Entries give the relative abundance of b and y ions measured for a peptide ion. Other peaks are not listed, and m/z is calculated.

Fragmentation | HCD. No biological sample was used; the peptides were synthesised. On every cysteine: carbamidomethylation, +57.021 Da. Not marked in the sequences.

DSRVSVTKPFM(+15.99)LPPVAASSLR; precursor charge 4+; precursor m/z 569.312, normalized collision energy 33
689.363(100) (b12++)
604.341(99) (y6)
462.267(55) (y4)
533.304(49) (y5)
422.217(34) (b11+++)
632.821(33) (b11++)
800.462(29) (y8)
449.261(22) (y9++)
835.950(20) (b15++)
644.336(17) (b6)
703.410(16) (y7)
559.304(16) (b10++)
745.384(15) (b7)
375.235(13) (y3)
492.262(12) (b13+++)
175.119(11) (y1)
737.890(9) (b13++)
545.268(9) (b5)
897.515(7) (y9)
606.338(6) (y17+++)
873.479(6) (b8)
458.236(4) (b4)
871.469(4) (b16++)
400.735(4) (y8++)
288.203(4) (y2)
691.394(4) (y19+++)
231.637(3) (y4++)
373.196(3) (b7++)
267.156(2) (y5++)

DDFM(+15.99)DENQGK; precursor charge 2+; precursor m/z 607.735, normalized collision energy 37
147.113(100) (y1)
690.305(73) (y6)
204.134(45) (y2)
231.061(35) (b2)
575.278(24) (y5)
446.236(24) (y4)
837.341(18) (y7)
378.130(17) (b3)

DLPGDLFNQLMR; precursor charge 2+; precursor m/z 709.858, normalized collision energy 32
595.803(100) (y10++)
808.413(36) (y6)
1093.546(30) (y9)
1190.599(24) (y10)
661.345(24) (y5)
921.497(16) (y7)
1036.524(13) (y8)
383.193(11) (b4)
175.119(8) (y1)
306.159(8) (y2)
547.302(6) (y4)
419.243(6) (y3)
229.118(4) (b2)
498.219(1) (b5)
652.345(1) (y11++)
611.304(1) (b6)
404.710(1) (y6++)
326.171(1) (b3)
1000.473(1) (b9)
461.252(1) (y7++)

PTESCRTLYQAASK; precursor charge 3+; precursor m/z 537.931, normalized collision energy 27
757.867(100) (y13++)
707.343(75) (y12++)
642.822(28) (y11++)
199.108(24) (b2)
147.113(16) (y1)
654.306(13) (b11++)
234.145(13) (y2)
618.788(13) (b10++)
667.341(10) (y6)
473.227(7) (b8++)
733.341(6) (b13++)
689.825(6) (b12++)
376.219(5) (y4)
416.685(4) (b7++)
504.278(3) (y5)
328.150(3) (b3)
305.182(2) (y3)
366.161(2) (b6++)

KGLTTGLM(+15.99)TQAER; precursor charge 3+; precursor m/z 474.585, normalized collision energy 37
558.325(100) (b6)
604.305(87) (y5)
671.409(81) (b7)
175.119(79) (y1)
375.199(72) (y3)
503.257(42) (y4)
304.162(19) (y2)
751.340(11) (y6)
299.208(5) (b3)
818.444(4) (b8)
186.124(3) (b2)

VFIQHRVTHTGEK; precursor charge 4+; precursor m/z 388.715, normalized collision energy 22
484.928(100) (y12+++)
435.906(90) (y11+++)
596.813(20) (y10++)
247.144(8) (b2)
434.225(3) (y4)
653.355(3) (y11++)
398.211(3) (y10+++)
147.113(3) (y1)
355.525(2) (y9+++)
464.254(2) (y8++)
386.203(1) (y7++)
469.249(1) (b12+++)
571.283(1) (y5)
559.815(1) (b9++)
373.545(1) (b9+++)
217.616(1) (y4++)
333.177(1) (y3)
286.145(1) (y5++)
771.400(1) (y7)

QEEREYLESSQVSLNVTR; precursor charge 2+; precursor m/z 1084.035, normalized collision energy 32
955.484(100) (y16++)
890.963(37) (y15++)
175.119(33) (y1)
1090.585(32) (y10)
1077.485(24) (b8)
1219.628(19) (y11)
1332.712(16) (y12)
1495.775(15) (y13)
946.455(15) (b16++)
689.394(14) (y6)
1624.818(10) (y14)
788.462(10) (y7)
1003.553(10) (y9)
276.167(8) (y2)
489.278(8) (y4)
1478.676(7) (b12)
672.295(7) (b5)
543.252(7) (b4)
1379.607(6) (b11)
948.442(5) (b7)
375.235(5) (y3)
916.521(5) (y8)
1678.792(5) (b14)
835.358(4) (b6)
602.362(4) (y5)
1565.708(4) (b13)
1251.549(4) (b10)
1164.517(3) (b9)

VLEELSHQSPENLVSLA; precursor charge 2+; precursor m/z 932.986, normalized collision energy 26
738.870(100) (b13++)
682.328(45) (b12++)
1023.511(32) (b9)
1476.733(14) (b13)
1575.801(13) (b14)
1363.649(12) (b12)
831.920(10) (b15++)
788.404(10) (b14++)
1249.606(7) (b11)
936.479(6) (b8)
290.171(5) (y3)
625.307(5) (b11++)
842.462(4) (y8)
203.139(4) (y2)
213.160(4) (b2)
389.239(4) (y4)
808.420(2) (b7)
471.245(2) (b4)
342.202(2) (b3)
584.329(2) (b5)
1662.833(2) (b15)
671.361(1) (b6)
888.462(1) (b16++)
502.324(1) (y5)
1281.643(1) (y12)
560.785(1) (b10++)
512.259(1) (b9++)
1120.563(1) (b10)
1194.611(1) (y11)
929.494(1) (y9)
1394.727(1) (y13)
616.366(1) (y6)
1523.770(1) (y14)
641.325(1) (y12++)

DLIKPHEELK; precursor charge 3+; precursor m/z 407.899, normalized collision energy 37
752.394(100) (y6)
147.113(79) (y1)
260.197(75) (y2)
376.701(52) (y6++)
518.282(49) (y4)
655.341(47) (y5)
229.118(43) (b2)
328.174(40) (y5++)
389.239(19) (y3)
440.748(17) (y7++)
352.708(9) (b6++)
417.229(5) (b7++)
880.489(4) (y7)
704.409(3) (b6)
342.202(2) (b3)
481.751(2) (b8++)
497.290(1) (y8++)
567.350(1) (b5)
993.573(1) (y8)

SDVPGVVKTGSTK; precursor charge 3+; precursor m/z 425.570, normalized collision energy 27
487.287(100) (y10++)
536.822(20) (y11++)
203.066(12) (b2)
720.425(8) (y7)
438.761(7) (y9++)
876.515(7) (y9)
621.357(5) (y6)
493.262(4) (y5)
594.335(3) (y12++)
973.568(2) (y10)
302.135(2) (b3)
819.493(2) (y8)
410.250(1) (y8++)
147.113(1) (y1)
392.214(1) (y4)
360.716(1) (y7++)
248.160(1) (y2)
335.193(1) (y3)
555.277(1) (b6)
311.182(1) (y6++)

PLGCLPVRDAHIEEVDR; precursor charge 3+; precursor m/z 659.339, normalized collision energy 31
883.436(100) (y15++)
939.978(42) (y16++)
718.368(28) (y12++)
175.119(21) (y1)
774.910(14) (y13++)
760.384(13) (y6)
647.299(12) (y5)
211.144(12) (b2)
897.442(10) (y7)
608.816(9) (b11++)
854.925(8) (y14++)
484.743(6) (y8++)
968.480(5) (y8)
428.196(5) (b4)
518.257(3) (y4)
1008.530(3) (b9)
794.401(3) (b14++)
268.166(3) (b3)
1079.567(3) (b10)
449.225(2) (y7++)
542.257(2) (y9++)